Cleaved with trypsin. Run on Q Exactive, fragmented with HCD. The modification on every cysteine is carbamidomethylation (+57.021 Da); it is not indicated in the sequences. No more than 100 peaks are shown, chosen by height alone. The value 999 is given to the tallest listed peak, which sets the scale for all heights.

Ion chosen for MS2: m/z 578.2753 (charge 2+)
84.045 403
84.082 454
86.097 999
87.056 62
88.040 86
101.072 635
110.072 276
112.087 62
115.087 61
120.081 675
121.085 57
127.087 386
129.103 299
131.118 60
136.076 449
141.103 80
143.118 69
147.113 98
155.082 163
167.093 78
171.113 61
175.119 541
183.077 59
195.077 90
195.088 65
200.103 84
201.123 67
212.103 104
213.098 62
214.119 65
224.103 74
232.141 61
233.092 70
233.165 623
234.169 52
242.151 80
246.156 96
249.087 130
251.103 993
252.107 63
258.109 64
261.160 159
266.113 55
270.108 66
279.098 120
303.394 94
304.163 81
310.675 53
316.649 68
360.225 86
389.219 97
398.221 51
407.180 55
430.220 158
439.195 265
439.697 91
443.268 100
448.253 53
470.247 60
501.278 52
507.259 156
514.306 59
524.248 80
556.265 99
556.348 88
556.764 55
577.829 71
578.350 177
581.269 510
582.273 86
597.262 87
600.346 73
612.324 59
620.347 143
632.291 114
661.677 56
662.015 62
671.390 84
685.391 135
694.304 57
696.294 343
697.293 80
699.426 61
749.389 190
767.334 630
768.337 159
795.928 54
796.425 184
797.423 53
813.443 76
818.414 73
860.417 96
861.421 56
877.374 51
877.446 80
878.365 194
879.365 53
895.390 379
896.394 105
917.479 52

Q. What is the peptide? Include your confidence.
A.
#1 FLQADGGYER	near certain, 99%

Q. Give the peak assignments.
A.
- imm(E-18), 84.045
- imm(L/I), 86.097
- imm(D), 88.040
- imm(Q), 101.072
- imm(R-17), 112.087
- imm(F), 120.081
- imm(F) isotope, 121.085
- imm(Y), 136.076
- y1, 175.119
- int. QA, 200.103
- a2, 233.165
- a2 isotope, 234.169
- int. LQ, 242.151
- b2, 261.160
- y2, 304.163
- b3, 389.219
- y8-18^2, 439.195
- y8-18^2 isotope, 439.697
- y4, 524.248
- y5, 581.269
- y5 isotope, 582.273
- y6, 696.294
- y6 isotope, 697.293
- y7, 767.334
- y7 isotope, 768.337
- y8-18, 877.374
- y8-17, 878.365
- y8-17 isotope, 879.365
- y8, 895.390
- y8 isotope, 896.394

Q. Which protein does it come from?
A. Acetyl-CoA decarbonylase/synthase complex subunit beta (cdhC, A0A8T4H066), residues 339 to 348.

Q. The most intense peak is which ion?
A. That's imm(L/I) at m/z 86.097, in other words the immonium ion of leucine or isoleucine.

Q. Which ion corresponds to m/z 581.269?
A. You are looking at y5 at m/z 581.269, which corresponds to the last 5 residues (GGYER), charge 1+.

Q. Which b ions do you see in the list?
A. b2 and b3.